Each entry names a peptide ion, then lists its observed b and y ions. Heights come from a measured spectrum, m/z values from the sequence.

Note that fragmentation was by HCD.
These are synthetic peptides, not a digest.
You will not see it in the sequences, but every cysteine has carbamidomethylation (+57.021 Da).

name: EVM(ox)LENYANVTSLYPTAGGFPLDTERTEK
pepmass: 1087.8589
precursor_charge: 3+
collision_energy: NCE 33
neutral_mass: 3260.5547
mz,norm. int.,assignment
147.1128,32,y1
229.1183,43,b2
376.1537,137,b3
489.2378,33,b4
533.3042,46,y4
544.7828,94,y9(2+)
618.2803,32,b5
675.3384,37,y12(2+)
761.3808,39,y14(2+)
763.3945,153,y6
809.9072,162,y15(2+)
891.4388,68,y16(2+)
1088.5582,999,y9
1265.6266,47,y23(2+)
1322.6481,36,y24(2+)
1349.6696,96,y12
1420.7067,45,y13
1521.7544,41,y14
1618.8071,217,y15
1781.8705,42,y16

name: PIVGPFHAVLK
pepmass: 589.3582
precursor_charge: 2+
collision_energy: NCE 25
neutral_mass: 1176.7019
mz,norm. int.,assignment
147.1128,101,y1
211.1441,673,b2
260.1969,100,y2
310.2125,262,b3
359.2653,27,y3
367.2340,148,b4
406.2449,34,y7(2+)
410.2292,16,b8(2+)
430.3024,36,y4
434.7556,53,y8(2+)
459.7634,58,b9(2+)
484.2898,431,y9(2+)
516.3055,70,b10(2+)
540.8318,118,y10(2+)
567.3613,32,y5
748.4141,11,b7
811.4825,268,y7
819.4512,37,b8
868.5040,674,y8
918.5196,108,b9
967.5724,999,y9
1031.6036,103,b10
1080.6564,54,y10

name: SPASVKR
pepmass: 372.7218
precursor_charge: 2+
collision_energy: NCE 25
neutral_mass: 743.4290
mz,norm. int.,assignment
175.1190,110,y1
185.0921,230,b2
256.1292,92,b3
280.6794,116,y5(2+)
303.2139,50,y2
329.2057,999,y6(2+)
343.1612,17,b4
402.2823,82,y3
489.3144,362,y4
560.3515,671,y5
657.4042,54,y6

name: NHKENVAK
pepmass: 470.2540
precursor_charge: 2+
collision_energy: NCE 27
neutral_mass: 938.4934
mz,norm. int.,assignment
147.1128,370,y1
218.1499,296,y2
252.1091,776,b2
317.2183,17,y3
361.6826,58,b6(2+)
380.2041,44,b3
397.2012,118,b7(2+)
413.2325,732,y7(2+)
431.2613,70,y4
509.2467,74,b4
560.3038,352,y5
623.2896,51,b5
688.3988,999,y6
722.3580,164,b6
793.3951,266,b7

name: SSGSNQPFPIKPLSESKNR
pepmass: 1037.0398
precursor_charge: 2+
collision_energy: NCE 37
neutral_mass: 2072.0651
mz,norm. int.,assignment
175.1190,219,y1
319.1248,82,b4
433.1678,123,b5
504.2889,163,y4
529.8013,83,y9(2+)
561.2263,132,b6
634.8697,90,y11(2+)
720.3635,82,y6
930.5003,999,y8
1058.5953,301,y9
1268.7321,850,y11
1415.8005,111,y12
1512.8533,504,y13

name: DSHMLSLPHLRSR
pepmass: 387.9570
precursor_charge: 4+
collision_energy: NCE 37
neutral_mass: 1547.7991
mz,norm. int.,assignment
175.1190,999,y1
255.8208,43,y6(3+)
262.1510,98,y2
334.7012,347,y5(2+)
340.1252,357,b3
383.2275,939,y6(2+)
439.7696,54,y7(2+)
471.1656,167,b4
483.2856,55,y8(2+)
531.3362,91,y4
539.8276,51,y9(2+)
584.2497,101,b5

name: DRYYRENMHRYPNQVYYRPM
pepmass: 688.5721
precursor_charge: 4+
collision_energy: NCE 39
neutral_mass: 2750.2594
mz,norm. int.,assignment
150.0583,44,y1
247.1111,564,y2
272.1353,85,b2
365.1731,22,y5(2+)
377.6852,96,b5(2+)
403.2122,99,y3
442.2065,31,b6(2+)
474.5546,95,b10(3+)
499.2279,48,b7(2+)
561.2599,51,b12(3+)
564.7482,27,b8(2+)
566.2755,367,y4
599.2742,222,b13(3+)
633.2776,237,b9(2+)
641.9604,210,b14(3+)
666.6418,39,y15(3+)
674.9832,163,b15(3+)
729.3376,999,b16(3+)
729.3389,999,y5
743.8666,54,y11(2+)
783.6921,121,b17(3+)
812.3961,121,y12(2+)
827.3844,118,y18(3+)
828.4073,323,y6
877.9163,67,y13(2+)
883.4057,41,b6
898.4077,60,b13(2+)
934.9378,46,y14(2+)
956.4658,97,y7
999.4591,38,y15(2+)
1070.5088,63,y8
1167.5615,63,y9

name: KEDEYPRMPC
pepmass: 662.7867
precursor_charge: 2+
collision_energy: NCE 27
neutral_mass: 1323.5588
mz,norm. int.,assignment
179.0485,72,y1
258.1448,112,b2
276.1013,363,y2
373.1718,229,b3
407.1417,54,y3
459.7194,29,b7(2+)
502.2144,113,b4
525.2397,39,b8(2+)
563.2429,70,y4
573.7661,113,b9(2+)
660.2956,999,y5
665.2777,291,b5
762.3304,19,b6
823.3589,356,y6
918.4316,45,b7
952.4016,291,y7
1049.4720,151,b8
1067.4285,644,y8
1196.4711,572,y9